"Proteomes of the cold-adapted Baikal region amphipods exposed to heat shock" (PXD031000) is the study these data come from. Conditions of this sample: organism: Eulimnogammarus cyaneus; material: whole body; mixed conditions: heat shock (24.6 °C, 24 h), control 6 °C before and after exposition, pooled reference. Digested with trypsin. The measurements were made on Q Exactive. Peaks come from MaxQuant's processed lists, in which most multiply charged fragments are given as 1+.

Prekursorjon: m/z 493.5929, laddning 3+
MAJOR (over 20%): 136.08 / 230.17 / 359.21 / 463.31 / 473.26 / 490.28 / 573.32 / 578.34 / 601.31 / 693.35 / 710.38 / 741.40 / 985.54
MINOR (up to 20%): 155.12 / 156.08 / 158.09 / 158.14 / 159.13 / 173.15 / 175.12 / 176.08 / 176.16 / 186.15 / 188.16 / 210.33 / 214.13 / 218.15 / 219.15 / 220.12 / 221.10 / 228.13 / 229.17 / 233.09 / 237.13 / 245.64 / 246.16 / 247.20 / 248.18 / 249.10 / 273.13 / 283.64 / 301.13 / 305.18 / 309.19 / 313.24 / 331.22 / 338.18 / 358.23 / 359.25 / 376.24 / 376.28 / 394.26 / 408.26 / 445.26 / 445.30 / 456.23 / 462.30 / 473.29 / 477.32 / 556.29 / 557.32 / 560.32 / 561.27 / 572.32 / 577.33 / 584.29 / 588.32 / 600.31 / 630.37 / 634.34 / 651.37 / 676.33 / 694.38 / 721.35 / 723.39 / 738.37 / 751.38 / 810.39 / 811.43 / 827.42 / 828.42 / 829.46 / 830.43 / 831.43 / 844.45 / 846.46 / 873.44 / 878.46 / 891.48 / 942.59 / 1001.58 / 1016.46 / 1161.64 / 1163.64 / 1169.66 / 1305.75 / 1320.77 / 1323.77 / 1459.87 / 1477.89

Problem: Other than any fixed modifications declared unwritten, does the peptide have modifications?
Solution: Yes, as follows: a TMT 6/10/11-plex tag on the N-terminus and a TMT 6/10/11-plex tag on K8.

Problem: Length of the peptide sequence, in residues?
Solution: It has 8 residues.

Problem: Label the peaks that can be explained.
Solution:
376.28 → y1
463.31 → y2
578.34 → y3
741.40 → y4
878.46 → y5
359.21 → b1
473.26 → b2
601.31 → b3
738.37 → b4
1016.46 → b6
359.25 → y1-NH3
445.30 → y2-H2O
560.32 → y3-H2O
723.39 → y4-H2O
456.23 → b2-NH3
584.29 → b3-NH3
721.35 → b4-NH3
331.22 → a1
445.26 → a2
573.32 → a3
710.38 → a4
273.13 → int(HY-CO)
301.13 → int(HY)
136.08 → Y immonium
230.17 → cleaved tag

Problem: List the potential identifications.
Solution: [TMT6plex]-ENQHYDSK[TMT6plex]
ID confidence: confident